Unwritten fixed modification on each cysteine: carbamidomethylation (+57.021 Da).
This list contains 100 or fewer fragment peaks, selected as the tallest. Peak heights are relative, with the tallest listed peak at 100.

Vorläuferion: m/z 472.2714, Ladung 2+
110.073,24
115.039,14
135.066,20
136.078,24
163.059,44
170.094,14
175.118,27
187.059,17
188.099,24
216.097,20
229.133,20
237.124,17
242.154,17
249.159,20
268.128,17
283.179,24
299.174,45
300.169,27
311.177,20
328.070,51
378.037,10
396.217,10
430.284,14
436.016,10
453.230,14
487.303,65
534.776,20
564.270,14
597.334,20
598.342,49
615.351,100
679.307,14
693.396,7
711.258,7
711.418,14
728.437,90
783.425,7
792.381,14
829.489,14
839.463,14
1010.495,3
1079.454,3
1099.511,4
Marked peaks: y1 175.118, y4 430.284, y5 487.303, y6 615.351, y7 728.437, y8 829.489, b2 216.097, y2-17 229.133, y3-17 300.169, y6-17 598.342, y7-17 711.418, b3-18 311.177, a2 188.099
Proposed peptide: NTLQGLAAR
How sure: confident, 99%
Modifications: none
Calculated mass: 942.5247 Da
Matched intensity: 48%
Bonds covered: 6 of 8
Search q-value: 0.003
Order not shown by the fragments: L6-A8

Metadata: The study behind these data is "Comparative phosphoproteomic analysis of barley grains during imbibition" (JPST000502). Experimental condition: organism: Hordeum vulgare; strain: Golden Promise; material: embryo; extract: phosphopeptide enrichment (HAMMOC, titania). The proteins had been digested by trypsin. Acquisition was done on TripleTOF 5600.